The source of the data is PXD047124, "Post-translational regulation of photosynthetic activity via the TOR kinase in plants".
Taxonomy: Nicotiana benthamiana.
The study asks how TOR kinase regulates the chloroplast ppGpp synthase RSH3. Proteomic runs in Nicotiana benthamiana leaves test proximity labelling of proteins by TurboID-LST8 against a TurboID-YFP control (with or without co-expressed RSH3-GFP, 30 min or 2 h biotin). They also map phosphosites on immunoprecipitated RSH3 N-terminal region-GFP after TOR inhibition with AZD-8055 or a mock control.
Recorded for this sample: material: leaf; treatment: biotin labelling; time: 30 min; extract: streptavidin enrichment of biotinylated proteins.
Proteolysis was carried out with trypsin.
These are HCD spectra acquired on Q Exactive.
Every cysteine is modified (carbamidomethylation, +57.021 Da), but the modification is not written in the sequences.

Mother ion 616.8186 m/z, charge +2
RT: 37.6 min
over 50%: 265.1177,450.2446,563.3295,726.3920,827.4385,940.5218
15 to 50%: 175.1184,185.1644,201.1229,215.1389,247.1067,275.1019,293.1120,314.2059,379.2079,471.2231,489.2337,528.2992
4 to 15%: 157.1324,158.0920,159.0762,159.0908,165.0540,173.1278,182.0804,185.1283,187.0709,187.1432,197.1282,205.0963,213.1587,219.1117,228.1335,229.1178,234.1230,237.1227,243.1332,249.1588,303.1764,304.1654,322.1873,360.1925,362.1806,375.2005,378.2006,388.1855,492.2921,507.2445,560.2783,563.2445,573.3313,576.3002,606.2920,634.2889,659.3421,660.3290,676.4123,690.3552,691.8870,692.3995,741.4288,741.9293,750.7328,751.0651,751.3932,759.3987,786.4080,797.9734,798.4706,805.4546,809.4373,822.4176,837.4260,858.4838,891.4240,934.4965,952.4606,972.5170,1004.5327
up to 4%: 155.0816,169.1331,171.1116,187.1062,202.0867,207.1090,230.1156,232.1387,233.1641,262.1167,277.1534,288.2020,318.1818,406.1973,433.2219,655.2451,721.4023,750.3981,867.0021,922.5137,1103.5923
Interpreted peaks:
m/z 175.1184: y1
m/z 322.1873: y2
m/z 379.2079: y3
m/z 450.2446: y4
m/z 563.3295: y5
m/z 726.3920: y6
m/z 827.4385: y7
m/z 940.5218: y8
m/z 1103.5923: y9
m/z 293.1120: b2
m/z 406.1973: b3
m/z 507.2445: b4
m/z 158.0920: y1-17
m/z 362.1806: y3-17
m/z 433.2219: y4-17
m/z 922.5137: y8-18
m/z 275.1019: b2-18
m/z 388.1855: b3-18
m/z 489.2337: b4-18
m/z 265.1177: a2
m/z 378.2006: a3
m/z 157.1324: int LA-28
m/z 185.1283: int LA
m/z 187.1432: int LT-28
m/z 197.1282: int LT-18
m/z 205.0963: int GF
m/z 215.1389: int LT
m/z 249.1588: int YL-28
m/z 277.1534: int YL
Rank 1: EYLTYLAGFR, probability 0.99
Modified residues: none
Theoretical neutral mass: 1231.6237 Da
Precursor error: -0.9 ppm
Explained intensity: 57%
Precursor neutral mass: 1231.623 Da